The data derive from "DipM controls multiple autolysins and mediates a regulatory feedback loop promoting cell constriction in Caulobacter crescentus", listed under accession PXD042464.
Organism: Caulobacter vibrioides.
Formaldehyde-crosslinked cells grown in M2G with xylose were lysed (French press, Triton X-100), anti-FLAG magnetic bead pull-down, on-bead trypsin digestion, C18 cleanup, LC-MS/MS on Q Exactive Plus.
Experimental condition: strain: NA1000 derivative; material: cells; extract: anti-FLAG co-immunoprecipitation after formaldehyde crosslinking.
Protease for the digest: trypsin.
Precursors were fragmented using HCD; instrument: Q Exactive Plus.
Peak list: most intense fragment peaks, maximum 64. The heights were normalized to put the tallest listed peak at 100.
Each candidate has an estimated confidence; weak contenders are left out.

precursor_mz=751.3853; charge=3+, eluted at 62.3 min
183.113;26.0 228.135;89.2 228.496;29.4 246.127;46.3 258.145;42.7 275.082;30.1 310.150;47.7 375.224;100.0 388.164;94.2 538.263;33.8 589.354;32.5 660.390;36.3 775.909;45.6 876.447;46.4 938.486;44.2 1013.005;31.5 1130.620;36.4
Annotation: y_3+ at 375.224; b_3+ at 388.164; b_2+ at 228.135; y_15++ at 876.447; y_13++ at 775.909; y_2-H2O+ at 258.145; y_10+ at 1130.620; y_6+ at 660.390; y_5+ at 589.354; y_17++ at 1013.005; internal NC(cam) at 275.082
Sequence: INC(cam)LNSPWHLDEIATIVEK
Reliability: 90%
Runners-up: none
Theoretical neutral mass: 2251.1307 Da; Error: +1.5 ppm; Matched intensity: 72%; Backbone bonds with an ion: 8 of 18; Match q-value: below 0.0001; Protein: Citrate lyase beta subunit (CCNA_03094, A0A0H3CAR4); Neutral mass: 2251.134 Da; Order not shown by the fragments: I1-N2, N5-S6, P7-H9, L10-I13, T15-I16, V17-K19